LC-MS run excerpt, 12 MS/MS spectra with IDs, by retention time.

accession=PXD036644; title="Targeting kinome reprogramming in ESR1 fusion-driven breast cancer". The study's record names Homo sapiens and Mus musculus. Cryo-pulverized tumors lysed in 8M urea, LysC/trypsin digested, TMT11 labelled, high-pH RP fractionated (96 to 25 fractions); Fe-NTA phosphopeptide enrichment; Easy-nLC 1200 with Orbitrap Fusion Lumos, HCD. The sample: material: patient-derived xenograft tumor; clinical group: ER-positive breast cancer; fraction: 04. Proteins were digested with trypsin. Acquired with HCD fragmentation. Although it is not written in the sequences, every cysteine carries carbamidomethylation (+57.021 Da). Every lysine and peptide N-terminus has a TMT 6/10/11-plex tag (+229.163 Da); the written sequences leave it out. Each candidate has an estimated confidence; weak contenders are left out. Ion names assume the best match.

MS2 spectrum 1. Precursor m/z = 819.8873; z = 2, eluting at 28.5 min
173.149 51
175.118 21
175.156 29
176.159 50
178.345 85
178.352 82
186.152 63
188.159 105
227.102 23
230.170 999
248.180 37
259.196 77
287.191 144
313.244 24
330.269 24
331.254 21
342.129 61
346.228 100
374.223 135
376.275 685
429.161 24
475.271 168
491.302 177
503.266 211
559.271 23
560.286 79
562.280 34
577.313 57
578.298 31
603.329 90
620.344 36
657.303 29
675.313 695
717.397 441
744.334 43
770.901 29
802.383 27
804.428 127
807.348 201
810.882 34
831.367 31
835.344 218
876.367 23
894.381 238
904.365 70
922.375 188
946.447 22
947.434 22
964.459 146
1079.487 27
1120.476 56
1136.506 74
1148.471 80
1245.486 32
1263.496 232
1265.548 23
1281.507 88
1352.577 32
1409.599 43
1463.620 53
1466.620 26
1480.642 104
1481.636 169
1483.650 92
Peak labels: y1 (376.275), y2 (491.302), y3 (620.344), y4 (717.397), y5 (804.428), y6 (964.459), y7 (1079.487), y8 (1136.506), y9 (1265.548), y10 (1352.577), b1 (287.191), b2 (374.223), b3 (503.266), b4 (560.286), b5 (675.313), b6 (835.344), b7 (922.375), b9 (1148.471), b10 (1263.496), y6-H2O (946.447), y6-NH3 (947.434), b5-H2O (657.303), b7-H2O (904.365), b10-H2O (1245.486), a1 (259.196), a2 (346.228), a3 (475.271), a6 (807.348), a7 (894.381), a9 (1120.476), precursor-H2O++ (810.882), PE internal (227.102), PED internal (342.129), SPED internal (429.161), tag ion (230.170)
Best hit: GSEGDCSPEDK
Probability: 99%
Close rivals: nothing close
PTMs: only the fixed ones
Elemental formula: C60[13C]8H109N15[15N]2O27S
Organism: Homo sapiens
Order not shown by the fragments: none

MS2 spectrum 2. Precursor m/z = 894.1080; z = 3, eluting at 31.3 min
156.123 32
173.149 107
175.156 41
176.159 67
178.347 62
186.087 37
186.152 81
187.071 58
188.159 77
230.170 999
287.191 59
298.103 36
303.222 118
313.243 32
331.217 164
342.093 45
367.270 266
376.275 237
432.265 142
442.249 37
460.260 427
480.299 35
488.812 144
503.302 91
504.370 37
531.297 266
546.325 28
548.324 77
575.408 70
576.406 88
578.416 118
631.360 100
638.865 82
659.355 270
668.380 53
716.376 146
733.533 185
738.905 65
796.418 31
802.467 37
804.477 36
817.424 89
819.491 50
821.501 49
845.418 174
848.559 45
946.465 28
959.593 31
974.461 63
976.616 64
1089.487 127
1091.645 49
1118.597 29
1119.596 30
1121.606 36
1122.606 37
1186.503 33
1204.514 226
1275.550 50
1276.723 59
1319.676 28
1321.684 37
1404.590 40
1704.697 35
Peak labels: y1 (376.275), y2 (733.533), y2++ (367.270), y3 (848.559), y4 (976.616), y4++ (488.812), y5 (1091.645), y5++ (546.325), y7 (1276.723), y7++ (638.865), y9++ (738.905), y10++ (796.418), b1 (331.217), b2 (460.260), b3 (531.297), b4 (659.355), b5 (716.376), b6 (845.418), b7 (974.461), b8 (1089.487), b9 (1204.514), b10 (1275.550), b11 (1404.590), b14 (1704.697), y4-NH3 (959.593), y4-NH3++ (480.299), b2-H2O (442.249), b9-H2O (1186.503), a1 (303.222), a2 (432.265), a3 (503.302), a4 (631.360), a6 (817.424), a7 (946.465), QG internal (186.087), GE internal (187.071), tag ion (230.170)
Best hit: TEAQGEEDDAEGQDQDKK
Probability: 99%
Close rivals: nothing close
PTMs: only the fixed ones
Elemental formula: C101[13C]12H181N26[15N]3O45
Order not shown by the fragments: G12-Q13

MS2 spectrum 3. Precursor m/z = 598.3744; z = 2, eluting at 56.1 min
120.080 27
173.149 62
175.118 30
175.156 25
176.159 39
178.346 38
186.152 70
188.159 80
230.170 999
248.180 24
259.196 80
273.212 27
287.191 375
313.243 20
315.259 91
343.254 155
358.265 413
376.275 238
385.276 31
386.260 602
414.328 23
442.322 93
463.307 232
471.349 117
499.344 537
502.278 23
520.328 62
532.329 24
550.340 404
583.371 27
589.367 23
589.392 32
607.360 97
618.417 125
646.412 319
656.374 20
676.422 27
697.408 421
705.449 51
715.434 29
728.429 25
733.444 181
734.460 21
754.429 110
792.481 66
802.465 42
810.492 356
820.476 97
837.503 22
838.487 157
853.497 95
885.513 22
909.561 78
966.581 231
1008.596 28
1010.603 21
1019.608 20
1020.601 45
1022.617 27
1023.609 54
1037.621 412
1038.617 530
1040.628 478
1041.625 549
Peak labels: y1 (376.275), y2 (463.307), y3 (550.340), y4 (697.408), y5 (810.492), y6 (909.561), b1 (287.191), b2 (386.260), b3 (499.344), b4 (646.412), b5 (733.444), b6 (820.476), y3-H2O (532.329), y5-H2O (792.481), b5-H2O (715.434), b6-H2O (802.465), a1 (259.196), a2 (358.265), a3 (471.349), a4 (618.417), a5 (705.449), precursor-H2O++ (589.367), imm(F) (120.080), tag ion (230.170)
Best hit: GVLFSSK
Probability: 99%
Close rivals: nothing close
PTMs: only the fixed ones
Elemental formula: C50[13C]8H96N10[15N]2O14
Organism: Homo sapiens
Order not shown by the fragments: none

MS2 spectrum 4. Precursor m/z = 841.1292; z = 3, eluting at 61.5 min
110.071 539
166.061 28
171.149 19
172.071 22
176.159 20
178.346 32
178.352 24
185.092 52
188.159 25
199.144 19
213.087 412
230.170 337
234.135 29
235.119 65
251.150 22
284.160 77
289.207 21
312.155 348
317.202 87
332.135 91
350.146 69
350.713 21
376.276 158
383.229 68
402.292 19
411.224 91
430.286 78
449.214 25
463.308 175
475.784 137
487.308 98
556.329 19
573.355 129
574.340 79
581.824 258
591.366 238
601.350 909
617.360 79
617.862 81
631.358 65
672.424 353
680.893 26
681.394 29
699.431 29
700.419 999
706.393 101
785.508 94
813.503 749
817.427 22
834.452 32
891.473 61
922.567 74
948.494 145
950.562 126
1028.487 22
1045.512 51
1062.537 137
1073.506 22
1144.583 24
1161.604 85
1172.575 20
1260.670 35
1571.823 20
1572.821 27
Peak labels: y1 (376.276), y2 (463.308), y3 (591.366), y4 (706.393), y5 (834.452), y6 (891.473), y7 (948.494), y8 (1062.537), y9 (1161.604), y10 (1260.670), y13 (1571.823), b1 (317.202), b2 (430.286), b3 (487.308), b4 (601.350), b5 (700.419), b6 (813.503), b7 (950.562), b7++ (475.784), b9++ (581.824), b10++ (631.358), b11++ (680.893), y3-H2O (573.355), y3-NH3 (574.340), y5-NH3 (817.427), y8-NH3 (1045.512), y9-NH3 (1144.583), a1 (289.207), a2 (402.292), a5 (672.424), a6 (785.508), a7 (922.567), VV-CO internal (171.149), GN internal (172.071), PD-CO internal (185.092), VV internal (199.144), PD internal (213.087), HP internal (235.119), IH internal (251.150), PDV internal (312.155), HPD internal (350.146), PDVV internal (411.224), HPDV internal (449.214), imm(H) (110.071), tag ion (230.170), b11++ isotope (681.394), y13 isotope (1572.821)
Best hit: SLGNVIHPDVVVNGGQDQSK
Probability: 99%
Close rivals: nothing close
PTMs: only the fixed ones
Elemental formula: C103[13C]8H183N29[15N]2O35
Organism: Homo sapiens
Order not shown by the fragments: P8-D9

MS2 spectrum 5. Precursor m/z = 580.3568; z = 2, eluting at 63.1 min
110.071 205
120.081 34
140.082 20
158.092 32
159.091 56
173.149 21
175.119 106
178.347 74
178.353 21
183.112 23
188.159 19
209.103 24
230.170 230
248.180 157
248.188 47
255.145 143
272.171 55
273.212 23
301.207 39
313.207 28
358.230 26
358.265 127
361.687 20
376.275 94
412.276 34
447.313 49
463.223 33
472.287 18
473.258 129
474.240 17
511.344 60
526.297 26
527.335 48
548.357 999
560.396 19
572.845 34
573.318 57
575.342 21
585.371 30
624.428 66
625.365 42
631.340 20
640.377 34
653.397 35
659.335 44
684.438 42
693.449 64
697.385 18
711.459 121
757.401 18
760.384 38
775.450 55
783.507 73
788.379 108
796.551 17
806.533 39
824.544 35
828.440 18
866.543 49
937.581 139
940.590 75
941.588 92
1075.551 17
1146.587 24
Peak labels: y1 (175.119), y2 (272.171), y4 (472.287), y5 (585.371), y6 (684.438), y7 (783.507), b3 (575.342), b5 (775.450), y1-NH3 (158.092), y2-NH3 (255.145), b2-CH4SO (412.276), b3-CH4SO (511.344), b4-CH4SO (624.428), b5-CH4SO (711.459), b6-CH4SO (824.544), precursor-CH4SO++ (548.357), tag ion (230.170)
Best hit: M[Oxidation]VVLSLPR
Probability: 90%
Close rivals: nothing close
PTMs: oxidation on M1
Elemental formula: C49[13C]4H95N12[15N]O13S
Order not shown by the fragments: none

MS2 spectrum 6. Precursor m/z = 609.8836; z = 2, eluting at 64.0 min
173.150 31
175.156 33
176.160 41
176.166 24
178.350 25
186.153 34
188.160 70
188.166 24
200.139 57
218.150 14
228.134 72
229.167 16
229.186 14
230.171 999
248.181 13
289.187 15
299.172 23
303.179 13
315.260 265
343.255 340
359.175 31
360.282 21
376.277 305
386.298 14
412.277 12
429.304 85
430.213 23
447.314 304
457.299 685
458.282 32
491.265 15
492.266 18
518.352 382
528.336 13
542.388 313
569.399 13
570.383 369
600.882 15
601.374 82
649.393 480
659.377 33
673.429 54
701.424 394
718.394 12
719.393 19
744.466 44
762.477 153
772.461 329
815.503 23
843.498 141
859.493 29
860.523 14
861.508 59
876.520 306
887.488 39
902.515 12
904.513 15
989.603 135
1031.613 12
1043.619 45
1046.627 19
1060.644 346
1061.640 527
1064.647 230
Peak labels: y1 (376.277), y2 (447.314), y3 (518.352), y4 (649.393), y5 (762.477), y6 (876.520), b1 (343.255), b2 (457.299), b3 (570.383), b4 (701.424), b5 (772.461), b6 (843.498), y6-NH3 (859.493), a1 (315.260), a2 (429.304), a3 (542.388), a4 (673.429), a5 (744.466), a6 (815.503), precursor-H2O++ (600.882), precursor-NH3++ (601.374), NI-CO internal (200.139), NI internal (228.134), NIM internal (359.175), NIMA internal (430.213), tag ion (230.171)
Best hit: LNIMAAK
Probability: 99%
Close rivals: nothing close
PTMs: only the fixed ones
Elemental formula: C49[13C]8H101N11[15N]2O13S
Order not shown by the fragments: none

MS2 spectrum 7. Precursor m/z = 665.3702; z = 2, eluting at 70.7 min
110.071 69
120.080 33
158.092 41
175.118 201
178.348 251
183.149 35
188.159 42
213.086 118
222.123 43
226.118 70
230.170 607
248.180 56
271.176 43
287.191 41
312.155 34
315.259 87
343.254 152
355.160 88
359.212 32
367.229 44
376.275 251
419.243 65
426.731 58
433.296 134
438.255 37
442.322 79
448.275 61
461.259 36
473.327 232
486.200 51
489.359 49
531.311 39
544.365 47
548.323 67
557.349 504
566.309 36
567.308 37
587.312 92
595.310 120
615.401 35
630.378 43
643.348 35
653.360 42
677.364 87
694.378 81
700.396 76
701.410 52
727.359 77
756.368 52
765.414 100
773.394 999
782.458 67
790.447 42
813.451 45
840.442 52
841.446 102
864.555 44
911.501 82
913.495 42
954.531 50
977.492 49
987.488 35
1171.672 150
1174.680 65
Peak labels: y1 (175.118), y3 (419.243), y6 (773.394), y8 (987.488), b1 (343.254), b2 (442.322), b3 (557.349), b5 (782.458), b6 (911.501), y1-NH3 (158.092), y2-NH3 (271.176), y6-NH3 (756.368), a1 (315.259), VDP internal (312.155), PQE internal (355.160), PQEM internal (486.200), tag ion (230.170)
Best hit: LVDPQEMLR
Probability: 99%
Close rivals: nothing close
PTMs: only the fixed ones
Elemental formula: C55[13C]4H101N14[15N]O17S
Organism: Homo sapiens
Order not shown by the fragments: P4-Q5, M7-L8
Another precursor seems to contribute: FAM[Oxidation]VAPDVQIEDGK (3+, m/z 665.36): y1 (376.275), y2 (433.296), b2 (448.275), y3 (548.323), b3 (595.310), y4 (677.364), b4 (694.378), b5 (765.414), y5 (790.447), b7 (977.492)

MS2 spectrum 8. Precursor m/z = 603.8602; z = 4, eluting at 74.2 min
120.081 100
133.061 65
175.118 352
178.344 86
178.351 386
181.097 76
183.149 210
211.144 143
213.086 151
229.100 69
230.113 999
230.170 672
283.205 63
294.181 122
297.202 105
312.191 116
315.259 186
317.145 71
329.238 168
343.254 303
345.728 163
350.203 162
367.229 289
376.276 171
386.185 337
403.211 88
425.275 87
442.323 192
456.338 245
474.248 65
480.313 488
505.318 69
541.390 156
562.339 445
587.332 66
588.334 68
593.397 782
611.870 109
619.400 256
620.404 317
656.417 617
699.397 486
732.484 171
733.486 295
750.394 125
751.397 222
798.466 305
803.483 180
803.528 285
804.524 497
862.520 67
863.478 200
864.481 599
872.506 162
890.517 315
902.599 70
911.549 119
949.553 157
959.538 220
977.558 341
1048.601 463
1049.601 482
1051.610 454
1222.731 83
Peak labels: y1 (376.276), y2 (505.318), y3 (562.339), y4 (699.397), y4++ (350.203), y5 (798.466), y6 (911.549), y9 (1222.731), y9++ (611.870), b1 (367.229), b2 (480.313), b3 (593.397), b3++ (297.202), b4++ (345.728), b5 (803.528), b6 (902.599), b8-NH3++ (587.332), PTL-H2O internal (294.181), PTL internal (312.191), PTLI internal (425.275), tag ion (230.170)
Best hit: HLLPLVQCPTLIVHGEK
Probability: 99%
Close rivals: nothing close
PTMs: only the fixed ones
Elemental formula: C105[13C]8H188N26[15N]2O27S
Organism: Mus musculus
Order not shown by the fragments: Q7-C8, P9-L11

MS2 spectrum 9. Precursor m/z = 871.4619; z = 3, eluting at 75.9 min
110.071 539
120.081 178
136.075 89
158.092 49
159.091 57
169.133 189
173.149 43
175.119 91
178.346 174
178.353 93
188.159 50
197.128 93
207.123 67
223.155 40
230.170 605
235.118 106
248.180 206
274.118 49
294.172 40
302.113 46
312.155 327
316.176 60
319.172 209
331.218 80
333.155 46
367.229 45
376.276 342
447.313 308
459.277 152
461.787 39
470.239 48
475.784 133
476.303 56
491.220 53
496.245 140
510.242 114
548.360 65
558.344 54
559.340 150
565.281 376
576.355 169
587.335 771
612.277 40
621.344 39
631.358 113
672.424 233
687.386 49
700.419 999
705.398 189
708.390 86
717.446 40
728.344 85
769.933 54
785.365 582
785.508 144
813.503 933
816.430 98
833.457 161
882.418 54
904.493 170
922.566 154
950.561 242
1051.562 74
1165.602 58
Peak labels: y1 (376.276), y2 (447.313), y3 (576.355), y4 (705.398), y5 (833.457), y6 (904.493), y7 (1051.562), y8 (1165.602), b1 (331.218), b2 (459.277), b3 (587.335), b4 (700.419), b5 (813.503), b6 (950.561), b6++ (475.784), b9++ (631.358), y3-H2O (558.344), y4-H2O (687.386), y5-NH3 (816.430), a3 (559.340), a4 (672.424), a5 (785.508), a6 (922.566), PV-CO internal (169.133), PV internal (197.128), HP-CO internal (207.123), HP internal (235.118), DW-CO internal (274.118), DW internal (302.113), PVD internal (312.155), NFA internal (333.155), PVDWN internal (612.277), imm(H) (110.071), imm(F) (120.081), imm(W) (159.091), tag ion (230.170)
Best hit: TQQLLHPVDWNFAQEEAK
Probability: 99%
Close rivals: nothing close
PTMs: only the fixed ones
Elemental formula: C113[13C]8H184N28[15N]2O34
Organism: Mus musculus
Order not shown by the fragments: P7-D9

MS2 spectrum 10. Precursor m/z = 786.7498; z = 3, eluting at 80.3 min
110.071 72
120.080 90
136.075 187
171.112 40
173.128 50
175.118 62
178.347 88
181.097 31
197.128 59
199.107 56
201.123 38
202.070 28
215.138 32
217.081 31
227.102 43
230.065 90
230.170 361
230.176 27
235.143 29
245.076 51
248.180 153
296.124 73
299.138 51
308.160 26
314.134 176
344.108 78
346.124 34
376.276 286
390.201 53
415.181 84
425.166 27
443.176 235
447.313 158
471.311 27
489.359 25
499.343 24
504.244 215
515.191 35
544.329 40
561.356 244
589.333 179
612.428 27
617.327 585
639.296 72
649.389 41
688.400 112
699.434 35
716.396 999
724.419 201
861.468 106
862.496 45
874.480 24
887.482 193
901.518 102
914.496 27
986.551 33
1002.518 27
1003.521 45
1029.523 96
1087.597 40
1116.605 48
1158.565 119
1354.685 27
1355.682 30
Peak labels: y1 (376.276), y2 (447.313), y3 (561.356), y4 (724.419), y5 (887.482), y6 (986.551), y7 (1087.597), b1 (390.201), b2 (504.244), b3 (617.327), b4 (716.396), b6 (914.496), b7 (1029.523), b8 (1158.565), y3-NH3 (544.329), b10-H2O (1354.685), b10-NH3 (1355.682), a3 (589.333), a4 (688.400), PT-CO internal (171.112), TV-CO internal (173.128), PT-H2O internal (181.097), VP internal (197.128), PT internal (199.107), TV internal (201.123), IT internal (215.138), TD internal (217.081), DE internal (245.076), PTD-H2O internal (296.124), PTD internal (314.134), TDE internal (346.124), PTDE internal (443.176), imm(Y) (136.075), tag ion (230.170)
Best hit: CNLVPTDEITVYYNAK
Probability: 99%
Close rivals: nothing close
PTMs: only the fixed ones
Elemental formula: C100[13C]8H170N22[15N]2O32S
Organism: Mus musculus
Order not shown by the fragments: P5-T6

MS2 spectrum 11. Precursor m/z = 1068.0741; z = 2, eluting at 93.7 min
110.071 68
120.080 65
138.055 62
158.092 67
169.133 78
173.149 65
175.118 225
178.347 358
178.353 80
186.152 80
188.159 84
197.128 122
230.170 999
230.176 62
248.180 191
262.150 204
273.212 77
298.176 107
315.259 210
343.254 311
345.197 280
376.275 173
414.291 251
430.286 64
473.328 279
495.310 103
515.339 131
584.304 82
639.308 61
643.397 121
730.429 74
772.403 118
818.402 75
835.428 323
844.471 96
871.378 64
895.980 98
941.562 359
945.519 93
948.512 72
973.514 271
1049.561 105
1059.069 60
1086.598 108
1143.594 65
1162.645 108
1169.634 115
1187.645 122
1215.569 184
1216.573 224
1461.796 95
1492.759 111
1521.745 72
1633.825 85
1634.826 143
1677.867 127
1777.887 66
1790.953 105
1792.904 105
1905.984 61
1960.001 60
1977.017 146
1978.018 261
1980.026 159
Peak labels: y1 (175.118), y2 (262.150), y5 (639.308), y7 (835.428), y8 (948.512), y9 (1049.561), y10 (1162.645), y13 (1492.759), y16 (1792.904), b1 (343.254), b2 (414.291), b3 (515.339), b4 (643.397), b5 (730.429), b6 (844.471), b7 (973.514), b8 (1086.598), b9 (1187.645), y1-NH3 (158.092), y7-NH3 (818.402), b9-H2O (1169.634), a1 (315.259), a7 (945.519), precursor-H2O++ (1059.069), PVT internal (298.176), imm(F) (120.080), tag ion (230.170)
Best hit: LATQSNEITIPVTFESR
Probability: 99%
Close rivals: nothing close
PTMs: only the fixed ones
Elemental formula: C91[13C]4H156N23[15N]O31
Organism: Homo sapiens
Order not shown by the fragments: P11-V12, T13-E15

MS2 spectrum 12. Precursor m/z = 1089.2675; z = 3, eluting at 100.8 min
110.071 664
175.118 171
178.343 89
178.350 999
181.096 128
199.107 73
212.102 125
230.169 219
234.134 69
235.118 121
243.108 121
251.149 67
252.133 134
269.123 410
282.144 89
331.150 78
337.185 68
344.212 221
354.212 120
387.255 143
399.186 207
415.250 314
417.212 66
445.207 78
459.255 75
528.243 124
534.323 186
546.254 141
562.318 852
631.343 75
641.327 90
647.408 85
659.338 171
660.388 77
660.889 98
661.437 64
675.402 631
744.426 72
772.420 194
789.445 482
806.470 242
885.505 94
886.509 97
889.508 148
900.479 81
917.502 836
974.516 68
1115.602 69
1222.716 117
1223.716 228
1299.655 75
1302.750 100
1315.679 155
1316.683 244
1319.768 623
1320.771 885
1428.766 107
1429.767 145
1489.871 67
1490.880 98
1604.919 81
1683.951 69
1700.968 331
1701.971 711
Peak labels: y1 (175.118), y5 (661.437), y10 (1222.716), y11 (1319.768), y11++ (660.388), y13 (1489.871), y15 (1700.968), b1 (344.212), b2 (415.250), b3 (562.318), b4 (675.402), b5 (789.445), b6 (917.502), b8 (1115.602), b10 (1315.679), b11 (1428.766), y11-NH3 (1302.750), y15-NH3 (1683.951), b5-NH3 (772.420), b6-NH3 (900.479), a2 (387.255), a3 (534.323), a4 (647.408), a6 (889.508), PT-H2O internal (181.096), PT internal (199.107), PN internal (212.102), HP internal (235.118), NQ internal (243.108), LH internal (251.149), PNG internal (269.123), PPS internal (282.144), PTAE internal (399.186), PPSY internal (445.207), PPSYT internal (546.254), PPSYTI internal (659.338), imm(H) (110.071), tag ion (230.169), y11++ isotope (660.889), b10 isotope (1316.683), y11 isotope (1320.771), b11 isotope (1429.767), y13 isotope (1490.880)
Best hit: NAFINQPTAELHPNGLPPSYTIILLFR
Probability: 99%
Close rivals: nothing close
PTMs: only the fixed ones
Elemental formula: C150[13C]4H238N37[15N]O40
Organism: Mus musculus
Order not shown by the fragments: P7-T8, A9-E10, P13-N14, G15-L16, P18-I22, I23-F26